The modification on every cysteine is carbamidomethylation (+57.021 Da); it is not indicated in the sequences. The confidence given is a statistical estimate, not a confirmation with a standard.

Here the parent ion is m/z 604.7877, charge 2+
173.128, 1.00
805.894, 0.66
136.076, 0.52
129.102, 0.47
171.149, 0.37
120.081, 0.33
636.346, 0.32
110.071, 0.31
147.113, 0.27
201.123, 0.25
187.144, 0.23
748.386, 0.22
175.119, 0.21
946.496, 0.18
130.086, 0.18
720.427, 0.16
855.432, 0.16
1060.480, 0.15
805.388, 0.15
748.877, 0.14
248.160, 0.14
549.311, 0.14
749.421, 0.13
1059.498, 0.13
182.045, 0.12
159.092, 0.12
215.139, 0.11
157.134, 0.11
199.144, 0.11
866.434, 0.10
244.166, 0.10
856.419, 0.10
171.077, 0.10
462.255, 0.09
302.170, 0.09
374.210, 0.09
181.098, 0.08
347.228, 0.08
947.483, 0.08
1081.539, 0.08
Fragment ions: 129.102 y1-H2O+, 130.086 y1-NH3+, 147.113 y1+, 462.255 y4+, 946.496 y8+
Interpretation: DM(ox)EELLSLDK
Assignment confidence: 0.90
Formula: C50H85N11O21S | Error: -2.8 ppm | Explained intensity: 14% | Bond coverage: 3 of 9 | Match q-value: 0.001 | Observed mass: 1207.561 Da

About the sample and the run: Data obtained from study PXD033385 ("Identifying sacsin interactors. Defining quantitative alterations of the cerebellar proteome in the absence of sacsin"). The study's record names Homo sapiens and Mus musculus. Conditions of this sample: strain: C57BL/6; material: cerebellum; genotype: Sacs knockout; extract: whole tissue lysate (8 M urea); method: Orbitrap Exploris 480. The digestion used trypsin. Fragmentation was done with HCD.